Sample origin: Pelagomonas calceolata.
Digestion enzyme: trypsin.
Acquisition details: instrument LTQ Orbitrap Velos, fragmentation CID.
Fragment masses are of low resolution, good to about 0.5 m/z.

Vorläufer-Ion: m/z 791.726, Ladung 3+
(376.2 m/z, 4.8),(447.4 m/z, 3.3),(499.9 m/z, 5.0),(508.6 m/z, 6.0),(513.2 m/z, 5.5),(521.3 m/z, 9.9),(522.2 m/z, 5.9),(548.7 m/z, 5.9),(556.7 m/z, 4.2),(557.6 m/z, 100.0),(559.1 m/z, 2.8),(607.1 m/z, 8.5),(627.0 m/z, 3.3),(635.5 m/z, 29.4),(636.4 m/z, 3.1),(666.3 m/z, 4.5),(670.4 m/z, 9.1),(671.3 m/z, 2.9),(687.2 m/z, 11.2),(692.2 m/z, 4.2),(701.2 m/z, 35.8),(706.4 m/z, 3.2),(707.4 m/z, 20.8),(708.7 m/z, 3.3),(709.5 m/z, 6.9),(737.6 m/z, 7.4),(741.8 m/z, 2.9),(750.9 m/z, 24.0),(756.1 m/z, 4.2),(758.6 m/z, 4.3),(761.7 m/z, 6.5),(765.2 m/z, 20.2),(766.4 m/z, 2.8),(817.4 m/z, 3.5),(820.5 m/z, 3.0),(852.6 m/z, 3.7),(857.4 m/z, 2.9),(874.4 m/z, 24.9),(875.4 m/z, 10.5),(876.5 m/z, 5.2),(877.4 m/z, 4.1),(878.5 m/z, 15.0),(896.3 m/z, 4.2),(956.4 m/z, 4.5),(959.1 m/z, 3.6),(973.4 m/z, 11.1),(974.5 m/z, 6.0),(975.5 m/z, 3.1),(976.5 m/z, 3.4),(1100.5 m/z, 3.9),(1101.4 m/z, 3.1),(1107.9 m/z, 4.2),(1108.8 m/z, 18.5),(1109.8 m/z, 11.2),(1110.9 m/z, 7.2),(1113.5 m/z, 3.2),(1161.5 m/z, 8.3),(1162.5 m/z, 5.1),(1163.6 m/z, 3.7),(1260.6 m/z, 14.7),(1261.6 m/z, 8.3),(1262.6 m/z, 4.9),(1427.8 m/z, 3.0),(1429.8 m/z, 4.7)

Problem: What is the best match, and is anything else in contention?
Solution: [TMT6plex]-GSRPVGTNDVGMVGFSC[Carbamidomethyl]TFR
Posterior probability: 99%
Alternatives: nothing close

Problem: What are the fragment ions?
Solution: y5 670.4, y6 +F 817.4, y7 +G 874.4, y8 +V 973.4, y10 +GM 1161.5, y11 +V 1260.6, b8++ 499.9, b9 +D 1113.5, b9++ 557.6, b10++ +V 607.1, b11++ +G 635.5, b12++ +M 701.2, b13++ +V 750.9, b15++ +GF 852.6, y7-NH3 857.4, y8-NH3 956.4, b3-NH3 513.2, b5-NH3 709.5, y5 iso1 671.3, y7 iso1 875.4, y8 iso1 974.5, y10 iso1 1162.5, y11 iso1 1261.6

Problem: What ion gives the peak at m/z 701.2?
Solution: m/z 701.2: b12++, the first 12 residues (GSRPVGTNDVGM), charge 2+.

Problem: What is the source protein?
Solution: Acetyl-CoA carboxylase (PCAL00307_LOCUS13138, A0A7S4E9A5), residues 1547 to 1566 (other genes whose proteins hold it: 1).

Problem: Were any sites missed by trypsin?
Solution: The peptide contains none.

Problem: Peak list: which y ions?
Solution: y5, y6, y7, y8, y10 and y11.